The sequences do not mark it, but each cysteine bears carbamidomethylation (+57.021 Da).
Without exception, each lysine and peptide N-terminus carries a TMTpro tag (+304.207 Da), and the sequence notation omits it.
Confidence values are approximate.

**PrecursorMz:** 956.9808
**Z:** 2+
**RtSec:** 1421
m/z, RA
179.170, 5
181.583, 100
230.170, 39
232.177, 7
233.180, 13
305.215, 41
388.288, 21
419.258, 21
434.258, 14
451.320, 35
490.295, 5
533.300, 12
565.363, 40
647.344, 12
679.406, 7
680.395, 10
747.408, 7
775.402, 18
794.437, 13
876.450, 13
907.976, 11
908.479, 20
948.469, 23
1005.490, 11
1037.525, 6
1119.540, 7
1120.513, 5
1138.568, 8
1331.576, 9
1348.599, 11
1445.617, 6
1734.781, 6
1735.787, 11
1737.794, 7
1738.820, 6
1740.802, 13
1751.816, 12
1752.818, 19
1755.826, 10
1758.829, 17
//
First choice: NNNQTENNDNK
Confidence: secure
Elemental formula: C64[13C]14H127N21[15N]4O30; Monoisotopic mass: 1911.9532 Da; Error: -3.2 ppm; Backbone bonds with an ion: 10 of 10; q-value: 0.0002; Order taken from the database: none
Fragment ions:
451.320 → y1+
565.363 → y2+
680.395 → y3+
794.437 → y4+
908.479 → y5+
1037.525 → y6+
1138.568 → y7+
419.258 → b1+
533.300 → b2+
647.344 → b3+
775.402 → b4+
876.450 → b5+
1005.490 → b6+
1119.540 → b7+
1348.599 → b9+
1331.576 → b9-NH3+
1445.617 → b10-NH3+
747.408 → a4+
948.469 → precursor-NH3++
305.215 → intact tag

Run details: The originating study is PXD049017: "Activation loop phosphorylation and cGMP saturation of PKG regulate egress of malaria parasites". The sample was obtained from Plasmodium falciparum 3D7. Sample details: strain: 3D7; material: schizonts; treatment: compound 2 for 2 h then washout for 15 min; extract: phosphopeptides (SMOAC TiO2 and Fe-NTA), high pH reversed-phase fraction; tmt mix: PKG-GFP control, pkg T695A and pkg T695E lines (rapamycin treated), 3 biological x 2 technical replicates; fraction: 4. Enzyme used for proteolysis: trypsin. The instrument in this experiment was Orbitrap Eclipse; ions were fragmented by HCD.